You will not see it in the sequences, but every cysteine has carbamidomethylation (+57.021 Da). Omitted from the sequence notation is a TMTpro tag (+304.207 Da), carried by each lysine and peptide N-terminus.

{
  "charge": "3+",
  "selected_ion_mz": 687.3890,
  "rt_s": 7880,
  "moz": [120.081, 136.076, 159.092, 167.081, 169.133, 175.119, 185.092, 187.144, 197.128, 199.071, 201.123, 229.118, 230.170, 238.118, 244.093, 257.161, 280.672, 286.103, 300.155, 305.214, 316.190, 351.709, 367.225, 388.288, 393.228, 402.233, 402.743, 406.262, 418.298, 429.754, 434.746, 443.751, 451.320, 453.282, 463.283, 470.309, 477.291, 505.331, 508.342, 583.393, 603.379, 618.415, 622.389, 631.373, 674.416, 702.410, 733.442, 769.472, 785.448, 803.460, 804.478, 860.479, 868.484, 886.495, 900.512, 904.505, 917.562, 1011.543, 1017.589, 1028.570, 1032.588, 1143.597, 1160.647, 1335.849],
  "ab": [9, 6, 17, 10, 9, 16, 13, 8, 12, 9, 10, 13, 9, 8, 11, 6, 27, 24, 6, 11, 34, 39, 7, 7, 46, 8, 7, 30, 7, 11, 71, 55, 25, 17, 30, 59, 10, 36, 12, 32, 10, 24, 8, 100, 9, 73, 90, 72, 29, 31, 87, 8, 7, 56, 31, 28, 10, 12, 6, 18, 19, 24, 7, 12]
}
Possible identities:
1. TVLDAIDQMWLPVVR 0.99
Monoisotopic mass: 2059.1461 Da
Mass error: -0.4 ppm
Matched intensity: 40%
Bond coverage: 12 of 14
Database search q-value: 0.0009
Taxon: Mus musculus
Peptide ends: one end was not made by the enzyme
Residues the ladder does not order: P12-V14
Peak annotations: [(159.092, "immonium W"), (175.119, "y1+"), (257.161, "y2-NH3+"), (300.155, "LDA internal"), (305.214, "intact tag"), (406.262, "b1+"), (453.282, "y4-NH3+"), (470.309, "y4+"), (505.331, "b2+"), (583.393, "y5+"), (618.415, "b3+"), (733.442, "b4+"), (769.472, "y6+"), (804.478, "b5+"), (900.512, "y7+"), (917.562, "b6+"), (1011.543, "y8-NH3+"), (1028.570, "y8+"), (1032.588, "b7+"), (1143.597, "y9+"), (1160.647, "b8+")]

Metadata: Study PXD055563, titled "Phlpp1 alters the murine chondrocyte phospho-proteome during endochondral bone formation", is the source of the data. The sample under study is from Mus musculus. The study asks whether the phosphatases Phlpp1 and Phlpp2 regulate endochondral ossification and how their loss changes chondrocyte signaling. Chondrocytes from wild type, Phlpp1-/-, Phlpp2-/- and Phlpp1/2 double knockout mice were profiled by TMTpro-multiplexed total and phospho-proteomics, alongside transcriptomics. Conditions of this sample: material: chondrocytes; extract: total protein (unenriched); fraction: 06. enzyme=trypsin. For these measurements the instrument was Orbitrap Fusion Lumos.